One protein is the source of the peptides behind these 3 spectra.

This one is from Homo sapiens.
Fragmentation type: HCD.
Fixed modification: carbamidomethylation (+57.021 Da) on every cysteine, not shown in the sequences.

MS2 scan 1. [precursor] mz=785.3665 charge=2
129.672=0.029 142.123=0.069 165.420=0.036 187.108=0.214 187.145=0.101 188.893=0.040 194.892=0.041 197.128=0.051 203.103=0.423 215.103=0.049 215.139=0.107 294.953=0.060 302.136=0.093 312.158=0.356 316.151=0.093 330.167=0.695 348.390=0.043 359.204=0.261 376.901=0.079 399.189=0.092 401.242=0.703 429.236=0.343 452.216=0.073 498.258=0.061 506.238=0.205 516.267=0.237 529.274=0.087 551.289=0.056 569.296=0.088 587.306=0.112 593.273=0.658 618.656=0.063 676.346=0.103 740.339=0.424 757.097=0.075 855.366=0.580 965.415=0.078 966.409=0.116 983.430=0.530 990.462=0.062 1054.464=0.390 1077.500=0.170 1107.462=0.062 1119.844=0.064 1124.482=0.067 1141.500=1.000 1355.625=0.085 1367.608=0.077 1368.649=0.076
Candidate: LTDVSAQDFSM[+15.9949]RPS
Estimated confidence: confident, 99%
Peak annotations:
187.108	int. VS
187.145	a2
197.128	b2-H2O
203.103	y2
215.103	int. DV
215.139	b2
302.136	int. DVS
312.158	b3-H2O
316.151	int. TDV
330.167	b3
359.204	y3
401.242	a4
429.236	b4
498.258	b5-H2O
506.238	y4
516.267	b5
529.274	y5-CH4SO
569.296	b6-H2O
587.306	b6
593.273	y5
676.346	y6-CH4SO
740.339	y6
855.366	y7
965.415	y8-H2O
966.409	y8-NH3
983.430	y8
990.462	y9-CH4SO
1054.464	y9
1077.500	y10-CH4SO
1124.482	y10-NH3
1141.500	y10
1367.608	b12

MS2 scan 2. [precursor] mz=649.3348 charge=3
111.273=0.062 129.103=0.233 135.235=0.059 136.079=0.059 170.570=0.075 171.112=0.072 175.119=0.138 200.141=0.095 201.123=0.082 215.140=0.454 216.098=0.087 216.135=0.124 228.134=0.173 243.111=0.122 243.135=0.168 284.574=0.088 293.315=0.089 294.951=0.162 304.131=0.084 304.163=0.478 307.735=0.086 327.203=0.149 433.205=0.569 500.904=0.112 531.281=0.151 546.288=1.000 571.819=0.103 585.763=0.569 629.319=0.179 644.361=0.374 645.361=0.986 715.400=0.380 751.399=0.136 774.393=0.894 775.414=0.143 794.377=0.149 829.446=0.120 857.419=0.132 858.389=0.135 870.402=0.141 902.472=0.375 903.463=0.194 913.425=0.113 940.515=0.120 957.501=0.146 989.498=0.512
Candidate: SKSDLLANQSQEVLEER
Estimated confidence: confident, 99%
Peak annotations:
175.119	y1
215.140	int. LE-CO
216.098	int. QS
216.135	b2
243.111	int. NQ
243.135	int. LE
304.163	y2
433.205	y3
531.281	b5
546.288	y4
644.361	b6
645.361	y5
715.400	b7
774.393	y6
829.446	b8
857.419	y15-NH3(2+)
902.472	y7
957.501	b9
989.498	y8

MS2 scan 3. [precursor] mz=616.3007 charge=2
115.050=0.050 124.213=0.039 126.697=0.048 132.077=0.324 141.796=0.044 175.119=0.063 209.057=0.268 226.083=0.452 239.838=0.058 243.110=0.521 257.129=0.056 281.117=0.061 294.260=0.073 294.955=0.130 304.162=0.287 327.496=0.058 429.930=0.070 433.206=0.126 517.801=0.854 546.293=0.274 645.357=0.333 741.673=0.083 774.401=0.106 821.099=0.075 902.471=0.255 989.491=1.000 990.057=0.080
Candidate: NQSQEVLEER
Estimated confidence: confident, 99%
Peak annotations:
175.119	y1
226.083	b2-NH3
243.110	b2
304.162	y2
433.206	y3
546.293	y4
645.357	y5
774.401	y6
989.491	y8

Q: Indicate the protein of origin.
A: Spermatogenesis-associated protein 19, mitochondrial (SPATA19, Q7Z5L4).

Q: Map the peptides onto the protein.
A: SKSDLLANQSQEVLEER (95-111), NQSQEVLEER (102-111), LTDVSAQDFSMRPS (150-163).

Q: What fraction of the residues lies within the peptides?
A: The peptides cover 31 of the 167 residues, i.e. 19%.